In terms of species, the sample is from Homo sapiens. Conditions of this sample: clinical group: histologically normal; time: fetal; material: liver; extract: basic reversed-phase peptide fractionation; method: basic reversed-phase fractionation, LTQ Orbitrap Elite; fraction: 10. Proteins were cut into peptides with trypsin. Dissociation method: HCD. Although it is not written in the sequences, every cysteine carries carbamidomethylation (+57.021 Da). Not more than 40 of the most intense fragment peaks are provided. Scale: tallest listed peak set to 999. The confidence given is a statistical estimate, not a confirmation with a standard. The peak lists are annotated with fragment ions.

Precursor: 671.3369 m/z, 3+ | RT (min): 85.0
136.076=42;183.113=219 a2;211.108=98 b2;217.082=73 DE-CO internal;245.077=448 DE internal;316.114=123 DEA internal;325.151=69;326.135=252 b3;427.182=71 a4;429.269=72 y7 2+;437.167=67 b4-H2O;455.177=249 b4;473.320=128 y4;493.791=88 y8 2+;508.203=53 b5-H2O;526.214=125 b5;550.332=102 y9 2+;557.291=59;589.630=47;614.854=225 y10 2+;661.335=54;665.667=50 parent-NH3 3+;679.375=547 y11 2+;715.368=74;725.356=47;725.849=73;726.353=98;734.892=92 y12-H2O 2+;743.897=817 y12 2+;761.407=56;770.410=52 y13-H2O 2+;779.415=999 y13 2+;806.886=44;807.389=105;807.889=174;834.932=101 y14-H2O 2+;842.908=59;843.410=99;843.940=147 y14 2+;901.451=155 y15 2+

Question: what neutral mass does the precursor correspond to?
Using (m/z − 1.00728) × 3, the mass is 2010.989 Da.

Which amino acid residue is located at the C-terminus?
Lysine (K).

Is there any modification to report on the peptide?
Yes, specifically cyclisation to pyroglutamate on the N-terminus.

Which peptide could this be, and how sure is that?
{"(pyro)-QVDEAEEEIERLDGLRK": "99%"}